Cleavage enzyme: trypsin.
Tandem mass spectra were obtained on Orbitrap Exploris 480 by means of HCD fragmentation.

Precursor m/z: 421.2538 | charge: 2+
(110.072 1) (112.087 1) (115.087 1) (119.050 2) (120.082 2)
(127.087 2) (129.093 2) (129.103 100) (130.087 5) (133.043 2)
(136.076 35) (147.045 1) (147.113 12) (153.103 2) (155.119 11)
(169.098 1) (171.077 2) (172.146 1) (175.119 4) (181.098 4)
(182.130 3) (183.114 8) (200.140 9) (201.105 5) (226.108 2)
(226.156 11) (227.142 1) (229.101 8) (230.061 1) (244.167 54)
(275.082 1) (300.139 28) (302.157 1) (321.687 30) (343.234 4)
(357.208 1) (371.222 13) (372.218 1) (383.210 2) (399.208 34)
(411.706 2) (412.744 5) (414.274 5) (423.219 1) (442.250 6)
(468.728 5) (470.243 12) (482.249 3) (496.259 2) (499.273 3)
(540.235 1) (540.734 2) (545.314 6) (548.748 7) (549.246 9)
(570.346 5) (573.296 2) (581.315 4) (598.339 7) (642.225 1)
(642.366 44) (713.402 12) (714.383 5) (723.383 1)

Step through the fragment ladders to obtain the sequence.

With m/z 421.2538 and charge 2+, the precursor has a neutral mass of 840.493 Da.

The y ladder begins at 19.018 (water plus a proton) and is read from the C-terminus:
y1 147.113: +128.095 = K
y2 244.167: +97.054 = P
y3 343.234: +99.067 = V
y4 414.274: +71.040 = A
y5 545.314: +131.040 = M
y6 642.366: +97.052 = P
y7 713.402: +71.036 = A
What is left from the last y ion to MH+: 128.10 = K

b series (read from the N-terminus; start 1.007, a proton):
b2 200.140: +199.133 = perhaps A + K (order unknown)
b ion 499.273: +299.133 = a stretch of undetermined residues
b ion 598.339: +99.066 = V
Going from the last b ion to the whole peptide (MH+ minus water): 225.15 = perhaps K + P (order unknown)

Sequence matched: KAPMAVPK (theoretical mass 840.489 Da).

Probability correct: 99%
Peak identities: 147.113 y1, 244.167 y2, 343.234 y3, 414.274 y4, 545.314 y5, 642.366 y6, 321.687 y6 2+, 713.402 y7, 357.208 y7 2+, 200.140 b2, 499.273 b5, 598.339 b6, 129.103 y1-H2O, 130.087 y1-NH3, 226.156 y2-H2O, 227.142 y2-NH3, 182.130 b2-H2O, 183.114 b2-NH3, 482.249 b5-NH3, 581.315 b6-NH3, 172.146 a2, 570.346 a6, 412.744 parent-NH3 2+, 300.139 internal APM, 302.157 internal MAV, 399.208 internal PMAV, 496.259 internal PMAVP